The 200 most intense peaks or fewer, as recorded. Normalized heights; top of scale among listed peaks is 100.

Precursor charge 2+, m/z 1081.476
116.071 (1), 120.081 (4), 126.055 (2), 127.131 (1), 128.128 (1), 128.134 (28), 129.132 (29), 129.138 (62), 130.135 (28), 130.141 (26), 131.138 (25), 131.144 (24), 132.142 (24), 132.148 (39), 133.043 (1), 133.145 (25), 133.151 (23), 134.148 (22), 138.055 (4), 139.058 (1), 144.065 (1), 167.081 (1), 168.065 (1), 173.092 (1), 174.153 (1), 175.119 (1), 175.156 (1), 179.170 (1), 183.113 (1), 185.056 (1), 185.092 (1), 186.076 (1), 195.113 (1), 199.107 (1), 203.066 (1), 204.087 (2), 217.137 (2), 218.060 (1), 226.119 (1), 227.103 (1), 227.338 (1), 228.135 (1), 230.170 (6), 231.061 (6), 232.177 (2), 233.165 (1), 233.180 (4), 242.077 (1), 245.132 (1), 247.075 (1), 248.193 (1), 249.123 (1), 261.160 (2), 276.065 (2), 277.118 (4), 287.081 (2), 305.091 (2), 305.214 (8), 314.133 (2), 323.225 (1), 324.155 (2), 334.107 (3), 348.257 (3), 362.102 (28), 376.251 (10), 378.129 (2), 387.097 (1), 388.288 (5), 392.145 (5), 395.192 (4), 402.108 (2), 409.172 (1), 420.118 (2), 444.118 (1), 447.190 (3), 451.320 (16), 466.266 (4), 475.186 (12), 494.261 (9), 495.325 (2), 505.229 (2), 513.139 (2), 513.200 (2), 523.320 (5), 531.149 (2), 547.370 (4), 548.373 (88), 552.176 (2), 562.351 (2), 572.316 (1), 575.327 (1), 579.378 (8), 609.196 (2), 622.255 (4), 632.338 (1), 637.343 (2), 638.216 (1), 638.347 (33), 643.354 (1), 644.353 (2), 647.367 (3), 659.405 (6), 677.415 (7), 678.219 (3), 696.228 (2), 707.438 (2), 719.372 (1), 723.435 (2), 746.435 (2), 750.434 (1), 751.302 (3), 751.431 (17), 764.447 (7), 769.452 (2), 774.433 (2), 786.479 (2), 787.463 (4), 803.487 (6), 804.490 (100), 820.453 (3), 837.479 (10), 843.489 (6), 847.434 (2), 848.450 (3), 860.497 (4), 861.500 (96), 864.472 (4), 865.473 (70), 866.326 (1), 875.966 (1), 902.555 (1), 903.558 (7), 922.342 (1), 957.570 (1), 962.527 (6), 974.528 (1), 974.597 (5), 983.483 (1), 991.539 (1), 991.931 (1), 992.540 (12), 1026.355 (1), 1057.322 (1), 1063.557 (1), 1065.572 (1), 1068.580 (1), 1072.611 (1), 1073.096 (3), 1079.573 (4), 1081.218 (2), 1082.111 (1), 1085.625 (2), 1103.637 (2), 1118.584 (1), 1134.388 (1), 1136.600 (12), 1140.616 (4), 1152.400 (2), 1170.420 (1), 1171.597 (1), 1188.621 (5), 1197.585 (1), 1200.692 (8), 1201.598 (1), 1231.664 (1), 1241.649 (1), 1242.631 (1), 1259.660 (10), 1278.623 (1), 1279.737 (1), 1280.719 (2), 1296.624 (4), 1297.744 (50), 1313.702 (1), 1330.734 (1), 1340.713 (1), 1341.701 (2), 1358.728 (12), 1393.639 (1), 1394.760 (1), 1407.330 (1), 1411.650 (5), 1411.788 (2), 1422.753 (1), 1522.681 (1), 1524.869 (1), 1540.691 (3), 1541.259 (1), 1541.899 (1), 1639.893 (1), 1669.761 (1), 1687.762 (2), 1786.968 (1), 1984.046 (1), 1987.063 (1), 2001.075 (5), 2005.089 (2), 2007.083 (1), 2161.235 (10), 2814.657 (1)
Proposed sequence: DDMIFEDC[+57.0215]GSMPSEPK[+304.2071] (0.99)
Chemical formula: C84[13C]7H141N19[15N]2O33S3 | Share of listed intensity explained: 56% | Bonds covered: 14 of 15 | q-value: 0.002 | From protein: Sodium/potassium-transporting ATPase subunit beta-1 (Atp1b1, P07340)
Fragment assignments: y1 = 451.32; y2 = 548.37; y3 = 677.42; y4 = 764.45; y5 = 861.50; y6 = 992.54; y7 = 1079.57; y8 = 1136.60; y9 = 1296.62; y10 = 1411.65; y11 = 1540.69; y12 = 1687.76; b2 = 231.06; b3 = 362.10; b4 = 475.19; b5 = 622.26; b6 = 751.30; b7 = 866.33; b8 = 1026.36; y3-H2O = 659.41; y4-H2O = 746.44; y5-H2O = 843.49; y6-H2O = 974.53; y8-H2O = 1118.58; y9-H2O = 1278.62; y10-H2O = 1393.64; y11-H2O = 1522.68; y12-H2O = 1669.76; b10-H2O = 1152.40; a2 = 203.07; a3 = 334.11; a4 = 447.19; internal C[+57.0215]GS-H2O = 287.08; internal C[+57.0215]GS = 305.09; internal PSE = 314.13; internal FED = 392.15; internal DC[+57.0215]GS = 420.12; internal IFED = 505.23; internal FEDC[+57.0215] = 552.18; imm F = 120.08; imm C(cam) = 133.04; tag ion = 305.21; reporter = 127.13; reporter = 128.13; reporter = 128.13; reporter = 129.13; reporter = 129.14; reporter = 130.14; reporter = 130.14; reporter = 131.14; reporter = 131.14; reporter = 132.14; reporter = 132.15; reporter = 133.15; reporter = 133.15; reporter = 134.15

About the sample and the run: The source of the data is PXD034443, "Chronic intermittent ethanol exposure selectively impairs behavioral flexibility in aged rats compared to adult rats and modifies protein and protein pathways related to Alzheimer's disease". The sample was obtained from Rattus norvegicus. Conditions of this sample: material: hippocampus; time: aged (70 weeks old at start); tmt mix: ethanol gavage and water gavage rats; fraction: 3. Protein digestion was performed with trypsin. Which instrument? Q Exactive HF.